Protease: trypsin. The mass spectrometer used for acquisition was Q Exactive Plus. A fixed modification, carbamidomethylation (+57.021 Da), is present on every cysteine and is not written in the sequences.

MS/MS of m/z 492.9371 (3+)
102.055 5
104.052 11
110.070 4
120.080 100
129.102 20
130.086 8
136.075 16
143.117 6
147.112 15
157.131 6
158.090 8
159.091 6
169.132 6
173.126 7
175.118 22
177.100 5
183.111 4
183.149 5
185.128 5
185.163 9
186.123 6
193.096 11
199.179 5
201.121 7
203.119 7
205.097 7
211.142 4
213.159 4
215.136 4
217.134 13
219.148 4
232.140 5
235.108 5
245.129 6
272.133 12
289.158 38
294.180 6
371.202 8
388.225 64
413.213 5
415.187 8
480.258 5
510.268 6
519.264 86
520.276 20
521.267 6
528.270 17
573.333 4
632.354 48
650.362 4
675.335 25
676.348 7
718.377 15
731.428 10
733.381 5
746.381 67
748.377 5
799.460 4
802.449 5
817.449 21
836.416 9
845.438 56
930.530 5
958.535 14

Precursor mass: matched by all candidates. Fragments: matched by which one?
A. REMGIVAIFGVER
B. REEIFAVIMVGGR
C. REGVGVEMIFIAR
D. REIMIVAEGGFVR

B fits best. The number of matched b and y ions is 1 for A, 14 for B, 1 for C and 1 for D.

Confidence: confident, 99%
Ion assignments: y1 = 175.118, y2 = 232.140, y3 = 289.158, y4 = 388.225, y5 = 519.264, y6 = 632.354, y7 = 731.428, y8 = 802.449, b3 = 415.187, b4 = 528.270, b5 = 675.335, b6 = 746.381, b7 = 845.438, b8 = 958.535, y1-NH3 = 158.090, y3-NH3 = 272.133, y4-NH3 = 371.202, b4-H2O = 510.268, a6 = 718.377, a7 = 817.449, a8 = 930.530, int VI-CO = 185.163, int VI = 213.159, int IM-CO = 217.134, int IM = 245.129, imm. E = 102.055, imm. M = 104.052, imm. F = 120.080